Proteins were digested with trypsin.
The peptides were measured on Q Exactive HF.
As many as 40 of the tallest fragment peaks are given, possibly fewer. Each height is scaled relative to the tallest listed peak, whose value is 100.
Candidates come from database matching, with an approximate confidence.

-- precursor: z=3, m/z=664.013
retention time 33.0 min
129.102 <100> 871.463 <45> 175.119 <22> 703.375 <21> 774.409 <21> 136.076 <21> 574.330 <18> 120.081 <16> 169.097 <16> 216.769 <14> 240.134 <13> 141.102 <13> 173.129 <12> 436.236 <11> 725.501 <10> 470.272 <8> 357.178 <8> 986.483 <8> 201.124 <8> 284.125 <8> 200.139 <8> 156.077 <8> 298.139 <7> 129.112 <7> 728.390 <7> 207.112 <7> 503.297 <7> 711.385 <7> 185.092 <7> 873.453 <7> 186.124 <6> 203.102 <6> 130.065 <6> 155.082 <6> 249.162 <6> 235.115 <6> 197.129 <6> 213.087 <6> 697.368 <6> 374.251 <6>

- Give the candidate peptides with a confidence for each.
  AKAEKEAYIDPAEAEKAR
Confidence: 98%
Not ruled out: -

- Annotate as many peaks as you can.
  871.463 is y8+, 175.119 is y1+, 703.375 is y6+, 774.409 is y7+, 136.076 is immonium Y, 574.330 is y5+, 436.236 is y8++, 986.483 is y9+, 284.125 is DPA internal, 200.139 is b2+, 298.139 is PAE internal, 129.112 is immonium R, 728.390 is b7+, 503.297 is y4+, 873.453 is b8-H2O+, 374.251 is y3+

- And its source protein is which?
  Heat shock protein sti1 homolog (CNMCM8927_002301, A0AAN5YHX6, Aspergillus lentulus), residues 380 to 397 (not unique: other genes encoding it, 1).

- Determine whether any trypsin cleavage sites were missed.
  3 in total, after K2, K5 and K16.